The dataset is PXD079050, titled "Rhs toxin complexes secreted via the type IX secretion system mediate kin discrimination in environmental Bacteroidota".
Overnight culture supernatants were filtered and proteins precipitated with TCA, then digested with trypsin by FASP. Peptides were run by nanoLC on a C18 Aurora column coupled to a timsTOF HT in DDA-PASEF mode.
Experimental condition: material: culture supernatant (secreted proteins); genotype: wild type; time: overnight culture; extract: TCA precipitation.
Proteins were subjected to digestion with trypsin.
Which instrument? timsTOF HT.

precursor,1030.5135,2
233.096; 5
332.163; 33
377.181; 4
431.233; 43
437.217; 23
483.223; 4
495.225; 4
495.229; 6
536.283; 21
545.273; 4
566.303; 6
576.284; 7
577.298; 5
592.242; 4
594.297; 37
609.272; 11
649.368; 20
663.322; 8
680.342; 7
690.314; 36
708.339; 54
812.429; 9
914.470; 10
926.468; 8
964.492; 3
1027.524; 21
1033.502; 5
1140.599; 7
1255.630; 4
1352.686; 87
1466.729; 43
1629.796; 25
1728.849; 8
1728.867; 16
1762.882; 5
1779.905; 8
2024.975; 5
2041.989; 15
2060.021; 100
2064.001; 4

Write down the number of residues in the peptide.
Residues: 17.

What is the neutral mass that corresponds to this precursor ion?
Neutral mass = 2 × (m/z − 1.00728) = 2059.012 Da.

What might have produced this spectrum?
#1 TMVVYNPDITNYIVRFD [99%]

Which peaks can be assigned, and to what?
437.217 → y3
536.283 → y4
649.368 → y5
812.429 → y6
926.468 → y7
1027.524 → y8
1140.599 → y9
1255.630 → y10
1352.686 → y11
1466.729 → y12
1629.796 → y13
1728.867 → y14
914.470 → y15(2+)
233.096 → b2
332.163 → b3
431.233 → b4
594.297 → b5
708.339 → b6
1033.502 → b9
1779.905 → b15
576.284 → b5-H2O
1762.882 → b15-NH3
566.303 → a5
680.342 → a6
2060.021 → precursor
377.181 → internal-VYN

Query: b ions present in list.
b2, b3, b4, b5, b6, b9 and b15.

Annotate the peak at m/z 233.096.
m/z 233.096 is due to b2, that is, the first 2 residues (TM), charge 1+.